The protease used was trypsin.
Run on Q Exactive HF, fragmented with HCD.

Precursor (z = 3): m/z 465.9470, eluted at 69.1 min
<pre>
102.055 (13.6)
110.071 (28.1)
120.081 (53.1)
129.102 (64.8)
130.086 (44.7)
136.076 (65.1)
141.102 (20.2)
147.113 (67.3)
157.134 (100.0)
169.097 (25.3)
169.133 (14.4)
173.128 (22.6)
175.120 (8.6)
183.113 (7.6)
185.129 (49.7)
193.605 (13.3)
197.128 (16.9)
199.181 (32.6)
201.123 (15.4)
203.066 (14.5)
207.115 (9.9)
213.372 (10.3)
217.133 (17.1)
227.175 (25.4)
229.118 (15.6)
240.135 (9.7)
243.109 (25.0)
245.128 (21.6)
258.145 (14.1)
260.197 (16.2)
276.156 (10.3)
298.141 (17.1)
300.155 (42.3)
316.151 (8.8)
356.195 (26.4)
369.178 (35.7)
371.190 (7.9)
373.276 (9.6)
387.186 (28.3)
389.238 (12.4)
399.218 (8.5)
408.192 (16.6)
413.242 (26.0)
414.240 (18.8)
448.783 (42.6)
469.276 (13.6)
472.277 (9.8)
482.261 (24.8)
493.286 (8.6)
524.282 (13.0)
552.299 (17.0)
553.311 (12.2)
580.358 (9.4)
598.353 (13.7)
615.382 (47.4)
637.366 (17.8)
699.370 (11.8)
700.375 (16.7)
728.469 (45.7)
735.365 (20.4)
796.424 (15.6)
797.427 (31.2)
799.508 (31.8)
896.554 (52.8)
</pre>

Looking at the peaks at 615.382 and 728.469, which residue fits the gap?
A difference of 113.087 is observed; it matches leucine or isoleucine (L/I), residue mass 113.084.

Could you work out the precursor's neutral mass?
1394.819 Da, the result of (m/z minus 1.00728) times 3.

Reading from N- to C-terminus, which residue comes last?
Lysine, K.

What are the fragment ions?
y1 +K	147.113
y2 +I	260.197
y3 +L	373.276
y5 +NQ	615.382
y6 +L	728.469
y7 +A	799.508
y8 +P	896.554
y8^2	448.783
b2 +AL	185.129
b3 +D	300.155
b4 +S	387.186
y1-H2O	129.102
y1-NH3	130.086
y5-NH3	598.353
b4-H2O	369.178
b5-H2O	482.261
a2	157.134
PA-CO internal	141.102
PA internal	169.097
SI-CO internal	173.128
SI-H2O internal	183.113
SI internal	201.123
DS internal	203.066
LD internal	229.118
NQ internal	243.109
LDS-H2O internal	298.141
LDS internal	316.151
LNQ internal	356.195
LNQL internal	469.276
PALNQ internal	524.282
PALNQL internal	637.366

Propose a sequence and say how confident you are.
* ALDSIPALNQLIK, 99%
Another precursor seems to contribute: LIADIAPFYLEK, 3+, precursor 464.93. Ions: b2 227.175, y2 276.156, y3 389.238, b4 413.242, y4 552.299, y5 699.370, y6 796.424